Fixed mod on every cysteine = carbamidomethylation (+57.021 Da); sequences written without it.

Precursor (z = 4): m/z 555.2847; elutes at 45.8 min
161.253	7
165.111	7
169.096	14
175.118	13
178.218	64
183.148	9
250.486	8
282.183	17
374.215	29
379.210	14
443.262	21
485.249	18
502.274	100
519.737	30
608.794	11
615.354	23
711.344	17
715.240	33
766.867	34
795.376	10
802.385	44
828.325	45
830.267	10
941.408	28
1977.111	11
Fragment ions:
175.118 y1 +R
374.215 y3 +QA
502.274 y4 +Q
615.354 y5 +L
379.210 b3 +LQH
766.867 b12^2
802.385 b13^2 +A
485.249 y4-17
Proposed peptide: LQHLK(+114.04)ESHEMGQALQQAR (confidence 0.90)
Modifications: a diglycine remnant of ubiquitin on K5
Elemental formula: C92H152N32O30S
Error: +1.1 ppm
Share of listed intensity explained: 45%
Bonds covered: 6 of 17
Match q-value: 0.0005
Protein: Sperm-associated antigen 5 (SPAG5, Q96R06)
Residues whose order the peaks leave open: L1-H3, L4-Q12, Q16-A17

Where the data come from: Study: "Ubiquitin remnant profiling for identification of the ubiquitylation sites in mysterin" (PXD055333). The sample derives from Homo sapiens. The sample: strain: HEK293T; material: cells; genotype: mysterin RZ finger mutant (H4509A) overexpression; extract: K-ε-GG ubiquitin remnant peptide enrichment. Digested with trypsin. Precursors were fragmented using HCD; instrument: Orbitrap Fusion Lumos.